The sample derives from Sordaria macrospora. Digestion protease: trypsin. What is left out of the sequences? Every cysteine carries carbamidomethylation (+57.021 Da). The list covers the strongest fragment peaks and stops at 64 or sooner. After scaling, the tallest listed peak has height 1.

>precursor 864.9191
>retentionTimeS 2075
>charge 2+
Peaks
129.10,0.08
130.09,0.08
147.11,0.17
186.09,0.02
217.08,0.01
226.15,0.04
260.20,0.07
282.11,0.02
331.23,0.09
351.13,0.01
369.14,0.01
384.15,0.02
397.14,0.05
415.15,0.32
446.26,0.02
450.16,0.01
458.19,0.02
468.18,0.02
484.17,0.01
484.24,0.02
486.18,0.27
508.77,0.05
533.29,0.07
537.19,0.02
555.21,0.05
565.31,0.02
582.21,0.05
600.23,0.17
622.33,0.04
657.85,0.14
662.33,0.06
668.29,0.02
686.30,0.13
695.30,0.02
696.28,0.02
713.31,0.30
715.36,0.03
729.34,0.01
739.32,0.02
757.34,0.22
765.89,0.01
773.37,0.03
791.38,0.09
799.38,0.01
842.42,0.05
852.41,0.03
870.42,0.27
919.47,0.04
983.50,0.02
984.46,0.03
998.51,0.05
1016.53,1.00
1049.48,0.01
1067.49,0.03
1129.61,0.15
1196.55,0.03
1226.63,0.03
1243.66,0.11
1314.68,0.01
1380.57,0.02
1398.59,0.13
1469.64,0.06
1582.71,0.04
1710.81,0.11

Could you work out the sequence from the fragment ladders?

Precursor (2+) at m/z 864.9191: neutral mass 1727.824 Da.

Stepping through the y ions from the C-terminus, beginning from water plus a proton (19.018):
y1 147.11: +128.09 = K
y2 260.20: +113.09 = L/I
y3 331.23: +71.03 = A
y4 446.26: +115.03 = D
y5 533.29: +87.03 = S
y6 662.33: +129.04 = E
y7 791.38: +129.05 = E
y8 919.47: +128.09 = K
y9 1016.53: +97.06 = P
y10 1129.61: +113.08 = L/I
y11 1243.66: +114.05 = N
y12 1314.68: +71.02 = A
MH+ exceeds the last y ion by 414.15, corresponding to unidentified residues

b series from the N-terminal end, starting value H+ (1.007):
b(n) 415.15: +414.14 = unidentified residues
b(n) 486.18: +71.03 = A
b(n) 600.23: +114.05 = N
b(n) 713.31: +113.08 = L/I
b(n) 1067.49: +354.18 = unidentified residues
b(n) 1196.55: +129.06 = E
b(n) 1398.59: +202.04 = a gap that could be D + S
b(n) 1469.64: +71.05 = A
b(n) 1582.71: +113.07 = L/I
Delta (MH+ - H2O - last b): 128.11 = K

Together the steps give <gap 414.14>ANLPKEESDALK, with each open stretch written as its mass. I and L are not distinguished.

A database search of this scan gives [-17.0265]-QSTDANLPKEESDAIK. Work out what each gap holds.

Gap 414.14 -> [-17.0265]-QSTD (414.139)
The peptide's calculated mass is 1727.821 Da.

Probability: 0.99
Explained peaks: y1 +K = 147.11, y2 +I = 260.20, y3 +A = 331.23, y4 +D = 446.26, y5 +S = 533.29, y6 +E = 662.33, y7 +E = 791.38, y8 +K = 919.47, y9 +P = 1016.53, y9²⁺ = 508.77, y10 +L = 1129.61, y10²⁺ = 565.31, y11 +N = 1243.66, y11²⁺ = 622.33, y12 +A = 1314.68, y12²⁺ = 657.85, y13²⁺ +D = 715.36, y14²⁺ +T = 765.89, b4 = 415.15, b5 +A = 486.18, b6 +N = 600.23, b7 +L = 713.31, b10 +PKE = 1067.49, b11 +E = 1196.55, b13 +SD = 1398.59, b14 +A = 1469.64, b15 +I = 1582.71, y1-H2O = 129.10, y1-NH3 = 130.09, y7-H2O = 773.37, y9-H2O = 998.51, y11-NH3 = 1226.63, b3-H2O = 282.11, b4-H2O = 397.14, b5-H2O = 468.18, b6-H2O = 582.21, b7-H2O = 695.30, b7-NH3 = 696.28, b10-H2O = 1049.48, a5 = 458.19, int(AN) = 186.09, int(TD) = 217.08, int(PK) = 226.15, int(PKEE) = 484.24, int(PKEESD) = 686.30